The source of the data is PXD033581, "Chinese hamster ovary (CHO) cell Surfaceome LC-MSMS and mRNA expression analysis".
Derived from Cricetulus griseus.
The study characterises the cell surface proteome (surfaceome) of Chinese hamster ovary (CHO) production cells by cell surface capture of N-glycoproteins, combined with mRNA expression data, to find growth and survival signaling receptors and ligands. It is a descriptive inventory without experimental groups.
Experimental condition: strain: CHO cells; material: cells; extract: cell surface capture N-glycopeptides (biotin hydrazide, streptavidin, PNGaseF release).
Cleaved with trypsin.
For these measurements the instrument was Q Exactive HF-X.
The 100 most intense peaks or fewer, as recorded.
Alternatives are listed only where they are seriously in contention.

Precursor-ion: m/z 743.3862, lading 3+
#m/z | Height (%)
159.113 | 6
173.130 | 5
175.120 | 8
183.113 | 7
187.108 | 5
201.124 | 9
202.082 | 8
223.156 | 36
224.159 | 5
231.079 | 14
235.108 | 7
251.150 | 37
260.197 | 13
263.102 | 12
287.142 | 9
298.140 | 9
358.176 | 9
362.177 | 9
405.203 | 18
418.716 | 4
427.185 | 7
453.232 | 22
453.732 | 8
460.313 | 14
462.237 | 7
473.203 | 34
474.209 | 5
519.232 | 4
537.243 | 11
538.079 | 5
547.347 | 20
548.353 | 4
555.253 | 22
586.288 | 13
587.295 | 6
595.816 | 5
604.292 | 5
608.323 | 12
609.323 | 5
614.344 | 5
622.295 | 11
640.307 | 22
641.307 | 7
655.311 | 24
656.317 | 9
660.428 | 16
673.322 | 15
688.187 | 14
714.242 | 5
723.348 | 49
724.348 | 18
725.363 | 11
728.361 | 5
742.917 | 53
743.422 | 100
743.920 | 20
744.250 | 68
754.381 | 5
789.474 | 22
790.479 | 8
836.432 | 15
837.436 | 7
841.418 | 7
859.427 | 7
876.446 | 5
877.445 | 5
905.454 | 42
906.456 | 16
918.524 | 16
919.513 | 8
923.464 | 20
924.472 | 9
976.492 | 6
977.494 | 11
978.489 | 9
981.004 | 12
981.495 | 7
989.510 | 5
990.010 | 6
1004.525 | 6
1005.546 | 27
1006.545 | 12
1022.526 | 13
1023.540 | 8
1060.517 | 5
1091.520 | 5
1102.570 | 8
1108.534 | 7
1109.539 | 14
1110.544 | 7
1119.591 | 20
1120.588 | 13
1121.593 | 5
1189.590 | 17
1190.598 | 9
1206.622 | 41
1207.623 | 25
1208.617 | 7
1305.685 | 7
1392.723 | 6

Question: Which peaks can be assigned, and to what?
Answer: 260.197 is y2+ | 460.313 is y4+ | 547.347 is y5+ | 660.428 is y6+ | 789.474 is y7+ | 918.524 is y8+ | 1005.546 is y9+ | 1119.591 is y10+ | 1206.622 is y11+ | 1305.685 is y12+ | 1392.723 is y13+ | 989.510 is y18++ | 251.150 is b2+ | 608.323 is b5+ | 723.348 is b6+ | 362.177 is b6++ | 836.432 is b7+ | 418.716 is b7++ | 923.464 is b8+ | 462.237 is b8++ | 1022.526 is b9+ | 841.418 is b15++ | 1102.570 is y10-NH3+ | 1189.590 is y11-NH3+ | 981.004 is y18-NH3++ | 905.454 is b8-H2O+ | 453.232 is b8-H2O++ | 1004.525 is b9-H2O+ | 223.156 is a2+ | 159.113 is internal-SV-CO | 173.130 is internal-LS-CO | 183.113 is internal-LS-H2O | 187.108 is internal-SV | 201.124 is internal-LS | 202.082 is internal-SN | 358.176 is internal-PPY | 473.203 is internal-PPYN(+0.98) | 586.288 is internal-PPYN(+0.98)L | 673.322 is internal-PPYN(+0.98)LS | 224.159 is a2+ M+1 | 453.732 is b8-H2O++ M+1 | 474.209 is internal-PPYN(+0.98) M+1 | 548.353 is y5+ M+1 | 587.295 is internal-PPYN(+0.98)L M+1 | 609.323 is b5+ M+1 | 724.348 is b6+ M+1 | 790.479 is y7+ M+1 | 837.436 is b7+ M+1 | 906.456 is b8-H2O+ M+1 | 924.472 is b8+ M+1 | 990.010 is y18++ M+1 | 1006.545 is y9+ M+1 | 1120.588 is y10+ M+1 | 1121.593 is y10+ M+2 | 1190.598 is y11-NH3+ M+1 | 1207.623 is y11+ M+1 | 1208.617 is y11+ M+2

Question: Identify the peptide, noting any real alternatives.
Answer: HIPPYN(+0.98)LSVSNSEELSSILK
Est. probability: 0.98

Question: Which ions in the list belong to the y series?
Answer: y2, y4, y5, y6, y7, y8, y9, y10, y11, y12, y13 and y18.

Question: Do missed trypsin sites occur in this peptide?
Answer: No.

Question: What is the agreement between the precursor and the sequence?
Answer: Calculated m/z 743.3864 implies an error of -0.2 ppm.